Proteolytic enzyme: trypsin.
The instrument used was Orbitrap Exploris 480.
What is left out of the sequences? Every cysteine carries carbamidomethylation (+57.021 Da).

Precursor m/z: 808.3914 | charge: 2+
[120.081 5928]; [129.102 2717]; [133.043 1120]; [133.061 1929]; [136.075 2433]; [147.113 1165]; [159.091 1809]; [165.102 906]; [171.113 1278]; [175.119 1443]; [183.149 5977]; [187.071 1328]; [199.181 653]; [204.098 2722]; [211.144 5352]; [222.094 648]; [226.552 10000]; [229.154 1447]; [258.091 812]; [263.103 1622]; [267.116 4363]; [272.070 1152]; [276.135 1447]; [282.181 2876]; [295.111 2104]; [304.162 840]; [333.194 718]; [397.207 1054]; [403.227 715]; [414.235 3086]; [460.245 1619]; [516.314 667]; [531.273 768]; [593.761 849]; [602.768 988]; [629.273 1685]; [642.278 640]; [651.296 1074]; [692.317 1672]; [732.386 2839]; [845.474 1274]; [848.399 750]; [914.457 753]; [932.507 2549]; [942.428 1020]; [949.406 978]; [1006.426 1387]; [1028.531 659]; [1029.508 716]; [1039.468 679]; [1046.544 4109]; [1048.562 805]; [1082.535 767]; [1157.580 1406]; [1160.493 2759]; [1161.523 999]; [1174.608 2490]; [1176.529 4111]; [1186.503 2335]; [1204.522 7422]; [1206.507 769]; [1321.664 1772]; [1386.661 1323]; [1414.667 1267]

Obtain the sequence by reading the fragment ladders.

The precursor m/z of 808.3914 at charge 2+ translates to a neutral mass of 1614.768 Da.

y series from the C-terminal end, starting value H2O + H+ (19.018):
y1 175.119: +156.101 = R
y2 304.162: +129.043 = E
y3 403.227: +99.065 = V
y4 516.314: +113.087 = L/I
y6 732.386: +216.072 = possibly D + T, or E + S (order not shown)
y7 845.474: +113.088 = L/I
y8 932.507: +87.033 = S
y9 1046.544: +114.037 = N
y10 1174.608: +128.064 = Q
y11 1321.664: +147.056 = F
The last y ion falls 294.11 short of MH+, which corresponds to possibly F + M(+15.99), or M + Y (order not shown)

These singly charged ions give only part of the sequence: <294.11>FQNSL<216.072>LVER. L is written for L/I.

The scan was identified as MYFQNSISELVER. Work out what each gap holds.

Gap 294.11 -> MY (294.104)
Gap 216.072 -> SE (216.075)
The whole peptide comes to 1614.771 Da, against 1614.768 measured.

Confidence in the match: 0.99
Explained peaks: 175.119 is y1; 304.162 is y2; 403.227 is y3; 516.314 is y4; 732.386 is y6; 845.474 is y7; 932.507 is y8; 1046.544 is y9; 1174.608 is y10; 1321.664 is y11; 295.111 is b2; 414.235 is y7-18^2+; 1028.531 is y9-18; 1029.508 is y9-17; 1157.580 is y10-17; 267.116 is a2; 120.081 is Imm-F; 136.075 is Imm-Y